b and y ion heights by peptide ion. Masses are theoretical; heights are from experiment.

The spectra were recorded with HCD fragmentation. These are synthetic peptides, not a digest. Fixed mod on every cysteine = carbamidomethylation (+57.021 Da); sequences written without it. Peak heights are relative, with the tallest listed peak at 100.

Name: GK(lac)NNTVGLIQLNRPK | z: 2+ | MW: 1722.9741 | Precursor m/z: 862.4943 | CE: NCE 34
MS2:
147.113[4%] "y1"
244.166[11%] "y2"
258.145[26%] "b2"
372.188[13%] "b3"
400.267[9%] "y3"
486.231[7%] "b4"
514.310[15%] "y4"
587.278[9%] "b5"
627.394[13%] "y5"
733.926[4%] "y13^2"
755.452[32%] "y6"
868.536[28%] "y7"
981.620[13%] "y8"
1038.642[100%] "y9"
1137.710[42%] "y10"
1238.758[18%] "y11"
1352.801[7%] "y12"
1466.844[14%] "y13"
$$$$

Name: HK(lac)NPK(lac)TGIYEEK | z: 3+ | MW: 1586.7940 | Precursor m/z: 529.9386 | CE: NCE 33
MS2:
147.113[16%] "y1"
203.103[1%] "y3^2"
226.616[1%] "b3^2"
275.143[1%] "b4^2"
276.155[30%] "y2"
284.634[1%] "y4^2"
338.182[73%] "b2"
341.176[1%] "y5^2"
375.201[2%] "b5^2"
405.198[14%] "y3"
420.211[2%] "y7^2"
425.725[14%] "b6^2"
452.225[55%] "b3"
454.235[4%] "b7^2"
520.269[1%] "y8^2"
549.278[8%] "b4"
568.261[53%] "y4"
568.795[12%] "y9^2"
681.345[15%] "y5"
738.367[56%] "y6"
749.394[13%] "b5"
839.415[100%] "y7"
850.442[2%] "b6"
907.463[7%] "b7"
1020.547[1%] "b8"
1039.531[5%] "y8"
$$$$

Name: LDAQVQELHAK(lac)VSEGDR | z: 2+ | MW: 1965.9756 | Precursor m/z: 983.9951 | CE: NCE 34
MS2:
175.119[9%] "y1"
229.118[3%] "b2"
300.155[1%] "b3"
428.214[100%] "b4"
476.210[1%] "y4"
527.282[31%] "b5"
655.341[2%] "b6"
1034.526[6%] "b9"
1440.708[17%] "y12"
1539.776[5%] "y13"
$$$$

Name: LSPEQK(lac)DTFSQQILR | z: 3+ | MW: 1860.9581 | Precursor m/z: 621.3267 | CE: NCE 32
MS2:
175.119[100%] "y1"
201.123[67%] "b2"
288.203[35%] "y2"
298.176[26%] "b3"
401.287[9%] "y3"
427.219[38%] "b4"
446.256[13%] "y7^2"
486.238[8%] "b8^2"
529.346[39%] "y4"
554.293[6%] "y9^2"
555.277[31%] "b5"
654.351[7%] "y10^2"
657.404[31%] "y5"
667.317[8%] "b11^2"
718.381[6%] "y11^2"
731.346[7%] "b12^2"
744.436[63%] "y6"
755.393[11%] "b6"
831.428[7%] "y13^2"
870.420[1%] "b7"
874.944[1%] "y14^2"
891.505[30%] "y7"
992.552[17%] "y8"
1107.579[4%] "y9"
1118.536[5%] "b9"
1333.627[4%] "b11"
$$$$

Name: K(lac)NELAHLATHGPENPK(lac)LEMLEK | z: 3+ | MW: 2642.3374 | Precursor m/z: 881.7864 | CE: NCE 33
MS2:
147.113[46%] "y1"
315.166[15%] "b2"
444.209[51%] "b3"
557.293[100%] "b4"
700.361[40%] "y11^2"
878.473[43%] "b7"
949.510[29%] "b8"
1050.558[45%] "b9"
1059.575[77%] "y8"
1100.575[19%] "y19^2"
$$$$

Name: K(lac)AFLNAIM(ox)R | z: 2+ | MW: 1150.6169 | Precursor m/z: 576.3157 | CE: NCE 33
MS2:
175.119[22%] "y1"
272.160[78%] "b2"
322.154[12%] "y2"
419.229[99%] "b3"
435.238[11%] "y3"
506.276[21%] "y4"
620.318[61%] "y5"
646.356[2%] "b5"
733.403[52%] "y6"
880.471[100%] "y7"
951.508[50%] "y8"
$$$$

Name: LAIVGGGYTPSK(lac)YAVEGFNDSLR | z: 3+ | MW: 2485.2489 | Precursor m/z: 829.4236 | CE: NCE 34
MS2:
175.119[28%] "y1"
185.128[3%] "b2"
490.262[2%] "y4"
568.345[3%] "b7"
608.832[2%] "b12^2"
690.364[3%] "b13^2"
725.882[1%] "b14^2"
731.409[39%] "b8"
751.373[7%] "y6"
929.509[2%] "b10"
959.963[4%] "y16^2"
1056.518[5%] "b20^2"
1216.657[100%] "b12"
1379.721[66%] "b13"
1450.758[68%] "b14"
$$$$

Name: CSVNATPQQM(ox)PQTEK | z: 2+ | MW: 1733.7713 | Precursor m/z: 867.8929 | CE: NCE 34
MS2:
147.113[7%] "y1"
276.155[5%] "y2"
377.203[20%] "y3"
461.181[2%] "b4"
551.763[9%] "y9^2"
602.314[100%] "y5"
749.350[15%] "y6"
877.408[9%] "y7"
1005.467[5%] "y8"
1102.520[84%] "y9"
1203.567[18%] "y10"
1274.604[6%] "y11"
1388.647[8%] "y12"
$$$$

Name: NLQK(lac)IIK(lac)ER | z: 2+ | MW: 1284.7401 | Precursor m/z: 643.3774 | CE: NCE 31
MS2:
175.119[28%] "y1"
228.134[43%] "b2"
304.162[36%] "y2"
309.184[1%] "y4^2"
356.193[47%] "b3"
365.727[1%] "y5^2"
465.785[2%] "y6^2"
504.278[57%] "y3"
529.814[12%] "y7^2"
556.309[31%] "b4"
617.362[96%] "y4"
669.393[6%] "b5"
730.446[100%] "y5"
782.477[1%] "b6"
930.562[91%] "y6"
1058.620[72%] "y7"
1171.704[1%] "y8"
$$$$

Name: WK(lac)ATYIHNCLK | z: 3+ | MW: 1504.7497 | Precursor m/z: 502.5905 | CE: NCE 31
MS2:
147.113[100%] "y1"
260.197[20%] "y2"
267.639[5%] "y4^2"
280.147[2%] "b4^2"
387.203[36%] "b2"
392.710[2%] "y6^2"
458.240[27%] "b3"
486.751[4%] "b7^2"
524.766[4%] "y8^2"
534.270[4%] "y4"
543.772[3%] "b8^2"
559.287[6%] "b4"
623.787[4%] "b9^2"
722.351[3%] "b5"
784.413[3%] "y6"
835.435[4%] "b6"
947.477[16%] "y7"
1086.537[1%] "b8"
$$$$

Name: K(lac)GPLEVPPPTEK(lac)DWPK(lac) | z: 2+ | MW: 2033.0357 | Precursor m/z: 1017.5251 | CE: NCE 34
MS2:
219.134[13%] "y1"
258.145[25%] "b2"
355.198[73%] "b3"
468.282[16%] "b4"
597.324[100%] "b5"
696.393[64%] "b6"
946.452[19%] "y6"
1088.599[15%] "b10"
1217.641[34%] "b11"
$$$$